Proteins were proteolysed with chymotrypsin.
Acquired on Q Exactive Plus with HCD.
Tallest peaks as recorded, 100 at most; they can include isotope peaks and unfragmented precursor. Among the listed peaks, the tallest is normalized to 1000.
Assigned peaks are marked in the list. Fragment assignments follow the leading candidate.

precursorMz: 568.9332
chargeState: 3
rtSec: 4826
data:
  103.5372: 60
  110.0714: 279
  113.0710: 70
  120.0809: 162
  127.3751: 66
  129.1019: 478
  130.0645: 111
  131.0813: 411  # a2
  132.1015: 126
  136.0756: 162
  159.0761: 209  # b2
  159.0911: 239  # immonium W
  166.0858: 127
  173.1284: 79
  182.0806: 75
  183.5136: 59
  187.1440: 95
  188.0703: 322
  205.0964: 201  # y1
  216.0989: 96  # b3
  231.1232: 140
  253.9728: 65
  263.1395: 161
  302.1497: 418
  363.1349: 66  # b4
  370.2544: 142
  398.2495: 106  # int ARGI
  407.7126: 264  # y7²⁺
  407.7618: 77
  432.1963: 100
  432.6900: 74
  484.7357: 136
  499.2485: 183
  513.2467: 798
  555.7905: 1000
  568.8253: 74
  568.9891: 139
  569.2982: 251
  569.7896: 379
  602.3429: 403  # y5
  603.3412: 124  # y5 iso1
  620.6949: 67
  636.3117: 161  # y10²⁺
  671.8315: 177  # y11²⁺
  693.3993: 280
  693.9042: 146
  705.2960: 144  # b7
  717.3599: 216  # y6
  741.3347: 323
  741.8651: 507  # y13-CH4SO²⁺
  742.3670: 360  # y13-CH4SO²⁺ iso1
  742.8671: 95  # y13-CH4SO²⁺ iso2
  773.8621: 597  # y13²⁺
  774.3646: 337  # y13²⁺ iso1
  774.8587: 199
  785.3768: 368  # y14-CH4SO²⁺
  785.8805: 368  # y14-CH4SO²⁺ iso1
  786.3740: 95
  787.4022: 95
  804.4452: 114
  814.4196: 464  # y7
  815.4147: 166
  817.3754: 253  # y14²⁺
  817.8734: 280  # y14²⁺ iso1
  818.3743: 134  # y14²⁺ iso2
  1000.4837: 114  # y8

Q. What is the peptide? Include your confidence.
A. ASGM(+15.99)ARDWPDARGIW
Certainty: almost certain, 99%